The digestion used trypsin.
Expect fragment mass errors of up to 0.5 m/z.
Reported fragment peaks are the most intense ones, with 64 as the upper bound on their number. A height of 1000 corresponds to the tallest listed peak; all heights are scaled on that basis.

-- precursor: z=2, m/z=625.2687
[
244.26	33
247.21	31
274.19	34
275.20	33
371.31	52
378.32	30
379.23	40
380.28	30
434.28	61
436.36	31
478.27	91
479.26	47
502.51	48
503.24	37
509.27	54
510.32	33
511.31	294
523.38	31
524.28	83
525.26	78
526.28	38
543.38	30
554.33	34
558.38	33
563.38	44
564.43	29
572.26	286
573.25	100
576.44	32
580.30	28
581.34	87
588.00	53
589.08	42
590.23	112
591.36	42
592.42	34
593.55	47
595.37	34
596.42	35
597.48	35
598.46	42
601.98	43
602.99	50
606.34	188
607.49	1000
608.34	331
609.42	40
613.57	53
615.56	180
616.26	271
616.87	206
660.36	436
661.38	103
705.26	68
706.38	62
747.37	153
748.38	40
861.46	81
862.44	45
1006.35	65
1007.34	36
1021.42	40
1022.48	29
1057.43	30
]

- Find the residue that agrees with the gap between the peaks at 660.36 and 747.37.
  Peak-to-peak difference 87.01; matches serine (S), residue mass 87.03.

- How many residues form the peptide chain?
  A total of 10 residues.

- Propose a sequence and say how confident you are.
  EVC[Carbamidomethyl]NSPEC[Carbamidomethyl]VR (secure, 99%)

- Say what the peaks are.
  274.19 y2 | 434.28 y3 | 503.24 b4 | 511.31 y8++ | 563.38 y4 | 572.26 b5-H2O | 590.23 b5 | 591.36 b5 isotope | 616.26 prec-H2O++ | 660.36 y5 | 661.38 y5 isotope | 747.37 y6 | 748.38 y6 isotope | 861.46 y7 | 862.44 y7 isotope | 1021.42 y8 | 1022.48 y8 isotope | 1057.43 b9-H2O

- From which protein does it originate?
  Membrane metallo-endopeptidase-like 1 (CGI_10019674, K1PMQ8), residues 86 to 95; it is shared, with other genes numbering 2.

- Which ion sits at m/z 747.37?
  The peak at m/z 747.37 is assigned to y6, which represents the last 6 residues (SPECVR), charge 1+.